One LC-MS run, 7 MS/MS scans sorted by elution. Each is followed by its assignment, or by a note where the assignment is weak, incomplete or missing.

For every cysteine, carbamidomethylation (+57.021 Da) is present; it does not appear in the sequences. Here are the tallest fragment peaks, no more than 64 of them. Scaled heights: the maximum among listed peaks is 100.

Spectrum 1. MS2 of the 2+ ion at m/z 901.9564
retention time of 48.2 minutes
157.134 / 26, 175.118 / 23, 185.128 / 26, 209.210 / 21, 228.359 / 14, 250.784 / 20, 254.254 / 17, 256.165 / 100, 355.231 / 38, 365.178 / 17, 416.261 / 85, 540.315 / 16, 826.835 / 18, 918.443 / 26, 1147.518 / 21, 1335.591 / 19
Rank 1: AIAVLTSGGDAQGMN[Deamidated]AAVR - high
Protein match: ATP-dependent 6-phosphofructokinase, muscle type (PFKM, P08237)
Fragment assignments: 175.118 [y1] | 416.261 [y4] | 918.443 [y9] | 1147.518 [y12] | 1335.591 [y14] | 185.128 [b2] | 256.165 [b3] | 355.231 [b4] | 157.134 [a2]

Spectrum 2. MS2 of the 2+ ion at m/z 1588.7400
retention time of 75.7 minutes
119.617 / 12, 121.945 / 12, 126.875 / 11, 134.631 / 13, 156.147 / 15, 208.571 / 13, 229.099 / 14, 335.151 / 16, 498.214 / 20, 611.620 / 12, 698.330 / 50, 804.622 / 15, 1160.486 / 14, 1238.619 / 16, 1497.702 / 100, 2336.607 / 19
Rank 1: TVPMINQGSYSENSGIPSMEELISIYCR selected as M+1 - low; or TVPMIN[Deamidated]QGSYSENSGIPSMEELISIYCR - very low; or TVPMINQGSYSEN[Deamidated]SGIPSMEELISIYCR - very low
A deamidated peptide is hard to tell from a heavier isotope of the unmodified one.
Fragment assignments under the best match: 335.151 [y2] | 498.214 [y3] | 698.330 [y5] | 1497.702 [y12] | 229.099 [int(PM)]

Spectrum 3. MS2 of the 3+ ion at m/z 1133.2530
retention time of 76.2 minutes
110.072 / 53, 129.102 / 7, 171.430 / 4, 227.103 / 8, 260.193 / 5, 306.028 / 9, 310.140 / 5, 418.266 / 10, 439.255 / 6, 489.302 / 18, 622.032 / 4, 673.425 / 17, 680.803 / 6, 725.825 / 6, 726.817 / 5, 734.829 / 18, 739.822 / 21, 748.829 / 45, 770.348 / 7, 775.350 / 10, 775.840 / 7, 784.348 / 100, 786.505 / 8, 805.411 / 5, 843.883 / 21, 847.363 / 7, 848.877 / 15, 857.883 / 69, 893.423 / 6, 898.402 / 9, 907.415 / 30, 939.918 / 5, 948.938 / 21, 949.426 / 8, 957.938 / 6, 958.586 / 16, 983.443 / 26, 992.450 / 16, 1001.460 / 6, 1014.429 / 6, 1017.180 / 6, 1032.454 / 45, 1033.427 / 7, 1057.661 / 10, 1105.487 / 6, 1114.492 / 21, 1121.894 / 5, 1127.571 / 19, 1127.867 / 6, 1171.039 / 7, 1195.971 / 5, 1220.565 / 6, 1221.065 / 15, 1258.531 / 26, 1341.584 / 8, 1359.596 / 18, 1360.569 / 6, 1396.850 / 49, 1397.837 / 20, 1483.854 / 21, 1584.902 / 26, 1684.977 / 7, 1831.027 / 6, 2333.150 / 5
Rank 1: [Acetyl]-NFTGRNDANPETHAFVTSPEIVTALAIAGTLK - very low
Fragment assignments: 260.193 [y2] | 418.266 [y4] | 489.302 [y5] | 673.425 [y7] | 786.505 [y8] | 958.586 [y10] | 1057.661 [y11] | 1396.850 [y14] | 1483.854 [y15] | 1584.902 [y16] | 1831.027 [y18] | 847.363 [b7] | 1032.454 [b9] | 1258.531 [b11] | 1359.596 [b12] | 748.829 [b13^2] | 784.348 [b14^2] | 857.883 [b15^2] | 907.415 [b16^2] | 957.938 [b17^2] | 1001.460 [b18^2] | 1114.492 [b20^2] | 1171.039 [b21^2] | 1220.565 [b22^2] | 129.102 [y1-H2O] | 1014.429 [b9-H2O] | 1341.584 [b12-H2O] | 739.822 [b13-H2O^2] | 775.350 [b14-H2O^2] | 775.840 [b14-NH3^2] | 848.877 [b15-H2O^2] | 898.402 [b16-H2O^2] | 948.938 [b17-H2O^2] | 949.426 [b17-NH3^2] | 992.450 [b18-H2O^2] | 1105.487 [b20-H2O^2] | 1127.571 [prec-NH3^3] | 227.103 [int(PE)] | 439.255 [int(PEIV)] | 110.072 [H immonium] | 1221.065 [b22^2 13C]

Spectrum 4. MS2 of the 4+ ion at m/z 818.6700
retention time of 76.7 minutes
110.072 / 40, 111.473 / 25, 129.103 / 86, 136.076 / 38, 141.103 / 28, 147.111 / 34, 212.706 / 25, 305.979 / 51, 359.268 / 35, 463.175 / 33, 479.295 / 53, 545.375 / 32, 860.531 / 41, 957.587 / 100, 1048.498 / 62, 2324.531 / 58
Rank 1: AAGVLN[Deamidated]YLKDTFTHTPSYDMSPAMLSVLVK selected as M+1 - low; or AAGVLNYLKDTFTHTPSYDMSPAMLSVLVK selected as M+2 - very low
A deamidated peptide is hard to tell from a heavier isotope of the unmodified one.
Fragment assignments under the best match: 147.111 [y1] | 359.268 [y3] | 545.375 [y5] | 860.531 [y8] | 957.587 [y9] | 479.295 [y9^2] | 1048.498 [b19^2] | 129.103 [y1-H2O] | 110.072 [H immonium] | 136.076 [Y immonium]

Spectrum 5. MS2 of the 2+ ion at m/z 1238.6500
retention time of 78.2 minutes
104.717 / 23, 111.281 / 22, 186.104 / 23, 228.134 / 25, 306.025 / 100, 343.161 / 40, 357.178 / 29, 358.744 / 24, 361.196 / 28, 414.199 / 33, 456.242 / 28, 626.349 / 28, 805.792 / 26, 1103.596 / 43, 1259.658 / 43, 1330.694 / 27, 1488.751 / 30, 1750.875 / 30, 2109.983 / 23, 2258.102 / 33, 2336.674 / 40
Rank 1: VLDGAVAVFDASAGVEAQTLTVWR selected as M+1 - high
Protein match: Ribosome-releasing factor 2, mitochondrial (GFM2, Q969S9)
Fragment assignments: 361.196 [y2] | 1103.596 [y9] | 1259.658 [y11] | 1330.694 [y12] | 1488.751 [y14] | 1750.875 [y16] | 456.242 [b5] | 626.349 [b7] | 228.134 [int(GAV)] | 343.161 [int(DGAV)]

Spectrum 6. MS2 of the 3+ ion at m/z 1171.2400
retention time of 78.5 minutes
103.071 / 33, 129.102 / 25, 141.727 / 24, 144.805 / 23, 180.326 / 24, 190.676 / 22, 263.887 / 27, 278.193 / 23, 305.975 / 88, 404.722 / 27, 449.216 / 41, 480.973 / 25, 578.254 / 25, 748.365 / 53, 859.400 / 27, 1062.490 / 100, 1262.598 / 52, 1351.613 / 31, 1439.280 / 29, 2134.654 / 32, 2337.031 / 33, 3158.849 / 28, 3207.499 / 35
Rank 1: DKDGKSPLDGAMVVAASSVQGFSTVWQGLECAAK selected as M+2 - low
Fragment assignments: 449.216 [y4] | 578.254 [y5] | 748.365 [y7] | 1062.490 [y9] | 1262.598 [y11] | 129.102 [y1-H2O] | 859.400 [y8-NH3]

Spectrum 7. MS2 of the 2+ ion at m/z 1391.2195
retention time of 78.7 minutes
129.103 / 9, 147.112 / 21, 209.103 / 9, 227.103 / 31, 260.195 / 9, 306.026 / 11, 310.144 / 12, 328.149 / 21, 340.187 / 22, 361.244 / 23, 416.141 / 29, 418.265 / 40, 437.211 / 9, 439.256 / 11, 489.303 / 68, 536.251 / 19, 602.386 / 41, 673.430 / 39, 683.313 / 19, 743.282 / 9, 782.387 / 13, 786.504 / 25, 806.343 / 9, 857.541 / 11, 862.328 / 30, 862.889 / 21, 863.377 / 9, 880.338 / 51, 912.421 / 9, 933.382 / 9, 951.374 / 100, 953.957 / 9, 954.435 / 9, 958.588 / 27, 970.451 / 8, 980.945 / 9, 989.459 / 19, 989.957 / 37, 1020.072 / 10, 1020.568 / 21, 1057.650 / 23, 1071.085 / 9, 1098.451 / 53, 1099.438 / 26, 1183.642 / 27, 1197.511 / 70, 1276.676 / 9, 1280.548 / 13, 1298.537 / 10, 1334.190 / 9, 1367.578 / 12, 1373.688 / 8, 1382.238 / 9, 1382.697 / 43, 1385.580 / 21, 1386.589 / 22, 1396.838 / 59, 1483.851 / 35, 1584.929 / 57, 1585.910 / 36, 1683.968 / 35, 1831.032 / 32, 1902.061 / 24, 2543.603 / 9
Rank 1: NDAN[Deamidated]PETHAFVTSPEIVTALAIAGTLK - low; or N[Deamidated]DANPETHAFVTSPEIVTALAIAGTLK - low
The fragments leave the site open.
Protein match: Aconitate hydratase, mitochondrial (ACO2, Q99798)
Fragment assignments under the best match: 147.112 [y1] | 260.195 [y2] | 361.244 [y3] | 418.265 [y4] | 489.303 [y5] | 602.386 [y6] | 673.430 [y7] | 786.504 [y8] | 857.541 [y9] | 958.588 [y10] | 1057.650 [y11] | 1396.838 [y14] | 1483.851 [y15] | 1584.929 [y16] | 1683.968 [y17] | 1831.032 [y18] | 1902.061 [y19] | 1020.072 [y20^2] | 1183.642 [y23^2] | 1276.676 [y25^2] | 1334.190 [y26^2] | 416.141 [b4] | 743.282 [b7] | 880.338 [b8] | 951.374 [b9] | 1098.451 [b10] | 1197.511 [b11] | 1298.537 [b12] | 1385.580 [b13] | 806.343 [b15^2] | 862.889 [b16^2] | 912.421 [b17^2] | 129.103 [y1-H2O] | 862.328 [b8-H2O] | 1280.548 [b12-H2O] | 1367.578 [b13-H2O] | 953.957 [b18-H2O^2] | 954.435 [b18-NH3^2] | 989.459 [b19-H2O^2] | 989.957 [b19-NH3^2] | 1382.697 [prec-NH3^2] | 209.103 [int(HA)] | 227.103 [int(PE)] | 328.149 [int(PET)] | 340.187 [int(PEI)] | 439.256 [int(PEIV)] | 683.313 [int(PETHAF)] | 1020.568 [y20^2 13C] | 1386.589 [b13 13C]

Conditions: The sample derives from Homo sapiens. The sample was digested using trypsin. The mass spectrometer was Q Exactive HF.